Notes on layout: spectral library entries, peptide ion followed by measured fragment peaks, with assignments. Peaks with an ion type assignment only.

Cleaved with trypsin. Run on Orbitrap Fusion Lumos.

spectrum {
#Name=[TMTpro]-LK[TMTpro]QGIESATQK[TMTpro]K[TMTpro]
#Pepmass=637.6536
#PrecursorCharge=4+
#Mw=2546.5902
[849.509, 2214] <y10^2>
[682.922, 4362] <b7^2>
[639.407, 6764] <b6^2>
[635.903, 6080] <y6^2>
[574.887, 4269] <b5^2>
[556.870, 3047] <y4^2>
[518.343, 6430] <b4^2>
[506.344, 2470] <y3^2>
[489.833, 5366] <b3^2>
[451.319, 9999] <y1>
[442.313, 2485] <y2^2>
[425.804, 6040] <b2^2>
[418.300, 7296] <b1>
[390.303, 3532] <a1>
[305.215, 5122] <tag ion>
}
Probability: 0.99